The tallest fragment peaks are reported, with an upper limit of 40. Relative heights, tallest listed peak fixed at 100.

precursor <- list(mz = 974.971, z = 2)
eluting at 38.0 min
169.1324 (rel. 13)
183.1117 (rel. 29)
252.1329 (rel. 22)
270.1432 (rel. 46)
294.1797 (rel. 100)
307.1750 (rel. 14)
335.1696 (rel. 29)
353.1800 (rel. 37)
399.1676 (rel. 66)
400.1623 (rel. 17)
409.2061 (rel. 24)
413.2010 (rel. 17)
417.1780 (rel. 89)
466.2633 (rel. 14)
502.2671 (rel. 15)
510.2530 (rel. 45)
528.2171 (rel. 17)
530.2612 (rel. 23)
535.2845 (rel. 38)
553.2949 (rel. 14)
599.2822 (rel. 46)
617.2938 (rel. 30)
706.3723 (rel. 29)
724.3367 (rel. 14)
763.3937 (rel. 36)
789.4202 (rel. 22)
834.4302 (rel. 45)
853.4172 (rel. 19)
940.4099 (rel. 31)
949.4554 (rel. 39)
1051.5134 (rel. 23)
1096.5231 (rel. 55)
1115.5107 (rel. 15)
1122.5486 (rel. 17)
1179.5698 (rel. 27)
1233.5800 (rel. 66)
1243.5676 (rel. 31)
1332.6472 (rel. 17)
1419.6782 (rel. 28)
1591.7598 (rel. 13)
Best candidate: (+26)-VGSM(ox)ISVHFDAGPVTDFK, strong
Monoisotopic mass: 1947.9400 Da
Intensity explained: 88%
Bond coverage: 14 of 17
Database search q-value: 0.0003
Taxon: Flavobacterium johnsoniae
Order not shown by the fragments: V1-G2, P13-V14, F17-K18
Ions assigned: 294.1797: y2; 417.1780: b4; 399.1676: b4-H2O; 1233.5800: y11; 1096.5231: y10; 599.2822: b6-H2O; 270.1432: b3; 510.2530: y4; 834.4302: y8; 949.4554: y9; 353.1800: b4-CH4SO; 763.3937: y7; 1243.5676: b12; 617.2938: b6; 706.3723: y6; 183.1117: b2; 1419.6782: y13; 1179.5698: b12-CH4SO; 409.2061: y3; 1051.5134: b10-CH4SO; 530.2612: b5; 789.4202: b8-CH4SO; 252.1329: b3-H2O; 853.4172: b8; 1332.6472: y12; 1122.5486: b11-CH4SO; 413.2010: int PVTD; 400.1623: int HFD; 1115.5107: b10; 502.2671: a5; 553.2949: b6-CH4SO; 466.2633: b5-CH4SO; 1591.7598: b16-CH4SO

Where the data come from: Taxonomy: Flavobacterium johnsoniae UW101. Recorded for this sample: strain: UW101; material: soluble fraction; extract: SDS-PAGE gel bands, trypsin digest. The peptides result from digestion with trypsin. Instrument = Orbitrap Fusion Lumos.